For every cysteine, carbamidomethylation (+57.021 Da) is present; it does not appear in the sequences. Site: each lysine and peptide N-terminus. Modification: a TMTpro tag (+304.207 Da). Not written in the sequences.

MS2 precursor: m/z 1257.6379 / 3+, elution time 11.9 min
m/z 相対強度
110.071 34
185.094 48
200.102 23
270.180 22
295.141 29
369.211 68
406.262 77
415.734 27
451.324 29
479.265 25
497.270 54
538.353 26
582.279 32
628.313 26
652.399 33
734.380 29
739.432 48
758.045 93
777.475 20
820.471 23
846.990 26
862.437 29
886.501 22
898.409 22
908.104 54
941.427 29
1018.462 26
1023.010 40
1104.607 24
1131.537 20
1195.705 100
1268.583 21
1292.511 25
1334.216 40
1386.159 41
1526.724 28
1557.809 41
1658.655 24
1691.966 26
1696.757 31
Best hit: TPSTMENDSSNLDPSQAPSLAQPLVFSNSK, fairly confident, 90%
Modified residues: only the fixed ones
Formula: C149[13C]14H262N38[15N]4O57S
Explained intensity: 31%
Bonds covered: 9 of 29
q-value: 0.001
From protein: Ubiquitin-associated protein 2-like (UBAP2L, Q14157)
Taxon: Homo sapiens
What each peak is: b(1) at 406.26; y(1) at 451.32; int. PSLAQ at 497.27; y(2) at 538.35; y(3) at 652.40; y(4) at 739.43; y(5) at 886.50; y(8) at 1195.71; y(13) at 1691.97; b(13) at 1696.76

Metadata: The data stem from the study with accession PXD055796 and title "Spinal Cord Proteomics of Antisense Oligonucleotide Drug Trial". The origin of the sample is Homo sapiens. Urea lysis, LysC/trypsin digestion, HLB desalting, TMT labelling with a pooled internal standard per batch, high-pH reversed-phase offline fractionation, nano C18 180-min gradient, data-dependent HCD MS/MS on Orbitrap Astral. Recorded for this sample: run type: fraction series; material: spinal cord tissue; extract: high-pH reversed-phase peptide fraction; fraction: 86. The proteins underwent trypsin digestion. Instrument and fragmentation method: Orbitrap Astral, HCD.